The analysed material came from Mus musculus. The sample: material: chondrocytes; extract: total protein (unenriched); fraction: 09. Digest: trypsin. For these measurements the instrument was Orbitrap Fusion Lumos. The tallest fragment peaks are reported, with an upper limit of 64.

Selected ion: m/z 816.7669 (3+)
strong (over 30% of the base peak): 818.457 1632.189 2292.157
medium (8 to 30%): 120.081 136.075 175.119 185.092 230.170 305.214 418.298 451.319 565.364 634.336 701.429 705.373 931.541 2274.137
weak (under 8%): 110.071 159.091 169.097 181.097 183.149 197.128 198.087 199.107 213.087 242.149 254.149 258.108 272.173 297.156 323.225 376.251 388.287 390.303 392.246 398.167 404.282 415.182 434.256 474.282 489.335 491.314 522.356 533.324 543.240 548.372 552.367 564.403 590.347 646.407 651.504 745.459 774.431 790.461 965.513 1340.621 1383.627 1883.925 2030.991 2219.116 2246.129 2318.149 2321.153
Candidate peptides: {"[TMTpro]-LFPTVSVPSNLNYSEWLR + a sodium ion in place of a proton (+21.982 Da) (site open)": "40%"}
Observed mass: 2447.279 Da
Matched peaks: 175.12: y1, 120.08: Imm-F, 305.21: cleaved tag, 418.30: b1, 565.36: b2, 136.08: Imm-Y, 1383.63: y11-NH3, 1883.93: y16, 474.28: y3, 2030.99: y17, 159.09: Imm-W, 390.30: a1, 745.46: b4-H2O